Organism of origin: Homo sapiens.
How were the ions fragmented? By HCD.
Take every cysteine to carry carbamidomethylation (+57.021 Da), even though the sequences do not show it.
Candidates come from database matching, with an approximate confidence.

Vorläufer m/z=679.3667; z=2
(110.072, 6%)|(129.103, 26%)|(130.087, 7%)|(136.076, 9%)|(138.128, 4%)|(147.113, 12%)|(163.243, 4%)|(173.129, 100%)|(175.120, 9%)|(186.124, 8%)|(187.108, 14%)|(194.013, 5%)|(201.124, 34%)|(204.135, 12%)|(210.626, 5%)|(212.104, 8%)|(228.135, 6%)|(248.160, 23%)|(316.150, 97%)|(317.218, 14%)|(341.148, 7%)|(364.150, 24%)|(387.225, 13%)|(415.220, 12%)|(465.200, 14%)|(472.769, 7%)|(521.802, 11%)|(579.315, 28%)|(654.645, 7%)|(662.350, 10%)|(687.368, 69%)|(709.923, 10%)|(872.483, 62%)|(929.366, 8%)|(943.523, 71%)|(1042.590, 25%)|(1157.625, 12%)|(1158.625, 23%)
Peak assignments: y1 at 147.113, y2 at 248.160, y6 at 687.368, y8 at 872.483, y9 at 943.523, y10 at 1042.590, y10^2 at 521.802, y11 at 1157.625, y11^2 at 579.315, b2 at 201.124, b3 at 316.150, b4 at 415.220, y1-18 at 129.103, y1-17 at 130.087, a2 at 173.129, a4 at 387.225, internal GK at 186.124, internal PN at 212.104, internal VAG at 228.135, internal PNE at 341.148
Best match: SIDVAGKPNEVTK, 90%
Monoisotopic mass: 1356.7249 Da | Intensity explained: 77% | Protein: Monocarboxylate transporter 1 (SLC16A1, P53985) | Protein's organism: Homo sapiens | Measured neutral mass: 1356.719 Da